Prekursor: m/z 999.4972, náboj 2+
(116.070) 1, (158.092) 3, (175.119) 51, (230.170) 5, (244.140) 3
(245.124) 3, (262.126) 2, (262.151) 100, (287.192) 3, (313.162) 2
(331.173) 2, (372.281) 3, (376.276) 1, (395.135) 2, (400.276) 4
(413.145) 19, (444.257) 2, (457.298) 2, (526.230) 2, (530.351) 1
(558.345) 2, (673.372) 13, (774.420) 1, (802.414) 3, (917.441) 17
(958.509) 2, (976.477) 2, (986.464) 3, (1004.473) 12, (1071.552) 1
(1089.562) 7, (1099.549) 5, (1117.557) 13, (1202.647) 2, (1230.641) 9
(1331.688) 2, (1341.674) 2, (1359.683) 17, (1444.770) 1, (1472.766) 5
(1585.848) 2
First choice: (+229.16)-GLGTDEDSLIEIIC(+47.98)SR - 0.90
Elemental formula: C79[13C]4H141N20[15N]O33S; Precursor error: -1.4 ppm; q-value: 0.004; Precursor neutral mass: 1996.980 Da; Order not shown by the fragments: none
Explained peaks: y1-NH3 at 158.092; y1 at 175.119; tag ion at 230.170; y2-H2O at 244.140; y2-NH3 at 245.124; y2 at 262.151; b1 at 287.192; a2 at 372.281; y3-H2O at 395.135; b2 at 400.276; y3 at 413.145; b3 at 457.298; y4 at 526.230; a4 at 530.351; b4 at 558.345; b5 at 673.372; a6 at 774.420; b6 at 802.414; b7 at 917.441; a8 at 976.477; b8-H2O at 986.464; b8 at 1004.473; a9 at 1089.562; b9-H2O at 1099.549; b9 at 1117.557; a10 at 1202.647; b10 at 1230.641; a11 at 1331.688; b11-H2O at 1341.674; b11 at 1359.683; a12 at 1444.770; b12 at 1472.766; b13 at 1585.848

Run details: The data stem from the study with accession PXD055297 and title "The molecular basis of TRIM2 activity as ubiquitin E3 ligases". The study covers Homo sapiens and Mus musculus. Experimental condition: method: TMT isobaric labelling, high pH reversed-phase fractionation, nanoLC-MS/MS DDA; fraction: fraction 7. The peptides come from proteins digested with trypsin. Fragmentation used: HCD.